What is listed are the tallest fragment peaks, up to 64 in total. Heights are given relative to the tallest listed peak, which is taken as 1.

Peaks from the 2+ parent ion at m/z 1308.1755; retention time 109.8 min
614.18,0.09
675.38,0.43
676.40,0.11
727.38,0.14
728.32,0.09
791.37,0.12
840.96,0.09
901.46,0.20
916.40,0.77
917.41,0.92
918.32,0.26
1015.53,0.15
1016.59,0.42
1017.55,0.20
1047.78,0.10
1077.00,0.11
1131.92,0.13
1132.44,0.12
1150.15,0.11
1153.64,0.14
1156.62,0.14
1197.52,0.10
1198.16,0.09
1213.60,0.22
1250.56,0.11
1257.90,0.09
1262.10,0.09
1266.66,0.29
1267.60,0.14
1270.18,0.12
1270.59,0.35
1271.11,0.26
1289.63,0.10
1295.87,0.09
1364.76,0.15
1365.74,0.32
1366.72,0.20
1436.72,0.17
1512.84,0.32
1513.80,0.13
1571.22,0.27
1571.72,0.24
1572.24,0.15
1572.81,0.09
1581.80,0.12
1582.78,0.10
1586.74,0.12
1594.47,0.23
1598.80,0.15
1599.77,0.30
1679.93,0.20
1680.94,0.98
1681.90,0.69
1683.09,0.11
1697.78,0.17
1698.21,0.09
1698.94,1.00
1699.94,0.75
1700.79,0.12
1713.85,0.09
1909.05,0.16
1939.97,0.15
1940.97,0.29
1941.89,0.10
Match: [TMTpro]-SLGLPEN[Deamidated]HIVFSVPIDQC[Carbamidomethyl]IDG - 70%
Observed mass: 2614.336 Da
Fragment assignments: y8 (917.41), y11 +FSV (1250.56), y14 +HIV (1599.77), y17 +PEN[Deamidated] (1940.97), b4 (675.38), b6 +PE (901.46), b7 +N[Deamidated] (1016.59), b8 +H (1153.64), b9 +I (1266.66), b10 +V (1365.74), b11 +F (1512.84), b13 +SV (1698.94), b15 +PI (1909.05), b18^2 +DQC[Carbamidomethyl] (1156.62), b20^2 +ID (1270.59), y15-NH3 (1697.78), b13-H2O (1680.94), y14-H2O or b12-H2O (1581.80), b4 M+1 (676.40), y8 M+1 (918.32), b7 M+1 (1017.55), b9 M+1 (1267.60), b10 M+1 (1366.72), b11 M+1 (1513.80), b13-H2O M+1 (1681.90), b13 M+1 (1699.94), y17 M+1 (1941.89)

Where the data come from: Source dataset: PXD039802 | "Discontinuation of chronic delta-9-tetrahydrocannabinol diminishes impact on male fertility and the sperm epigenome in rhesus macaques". The sample comes from Macaca mulatta. Sample conditions: run type: fraction series; material: seminal fluid; mixed conditions: pre-THC, moderate THC, heavy THC and post-discontinuation samples plus pooled reference. The protease used was trypsin. Tandem mass spectra were obtained on Orbitrap Fusion. Fragments were measured at unit resolution, so match them within 0.5 m/z.